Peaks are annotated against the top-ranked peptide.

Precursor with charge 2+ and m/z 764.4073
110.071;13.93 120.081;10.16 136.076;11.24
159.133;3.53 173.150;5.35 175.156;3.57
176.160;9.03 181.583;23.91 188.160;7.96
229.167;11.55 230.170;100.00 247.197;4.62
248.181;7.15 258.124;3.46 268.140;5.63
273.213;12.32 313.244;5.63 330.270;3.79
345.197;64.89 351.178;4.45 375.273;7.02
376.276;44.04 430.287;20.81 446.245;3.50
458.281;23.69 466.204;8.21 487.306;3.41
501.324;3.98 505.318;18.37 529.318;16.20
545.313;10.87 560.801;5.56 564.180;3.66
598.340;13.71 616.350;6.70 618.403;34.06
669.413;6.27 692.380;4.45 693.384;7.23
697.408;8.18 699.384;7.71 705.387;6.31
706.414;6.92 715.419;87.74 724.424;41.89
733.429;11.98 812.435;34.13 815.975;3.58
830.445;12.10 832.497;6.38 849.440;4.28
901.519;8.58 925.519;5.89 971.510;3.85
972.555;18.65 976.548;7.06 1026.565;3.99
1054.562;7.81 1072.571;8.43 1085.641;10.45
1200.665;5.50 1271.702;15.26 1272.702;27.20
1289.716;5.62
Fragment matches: 230.170 (cleaved tag); 345.197 (b1); 376.276 (y1); 430.287 (a2); 458.281 (b2); 487.306 (y2-H2O); 501.324 (a3); 505.318 (y2); 529.318 (b3); 598.340 (b4-H3PO4); 618.403 (y3); 697.408 (b5-H3PO4); 715.419 (p-H3PO4^2); 733.429 (y4); 812.435 (b6-H3PO4); 832.497 (y5); 901.519 (y6-H3PO4); 925.519 (b7-H3PO4); 972.555 (y7-H3PO4); 1054.562 (b8-H3PO4); 1085.641 (y8-H3PO4)
Proposed sequence: [TMT6plex]-DIAS[Phospho]VDIEK[TMT6plex]
Confidence: near certain
Could also be: none in contention
Formula: C58[13C]8H113N12[15N]2O24P
Calculated mass: 1526.7999 Da
Precursor error: +0.1 ppm
Explained intensity: 59%
Cleavages seen: 8 of 8
Source protein: Chromatin remodeling protein (PF3D7_1104200, Q8IIW0)
Residues whose order the peaks leave open: none

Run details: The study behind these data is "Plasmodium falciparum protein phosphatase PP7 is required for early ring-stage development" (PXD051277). The sample was prepared from Plasmodium falciparum 3D7. Recorded for this sample: strain: 3D7 DiCre PP7-HA:loxP; material: schizonts (saponin-lysed parasite pellet); medium: RPMI 1640 with Albumax II in human erythrocytes; extract: SMOAC phosphopeptide enrichment, basic reversed-phase fractionation; tmt channels: vehicle (DMSO) vs rapamycin-induced PP7 disruption, 5 each; fraction: fraction 4. Enzymatic digestion was performed using trypsin. Fragmentation was carried out by HCD, with Orbitrap Eclipse as the instrument.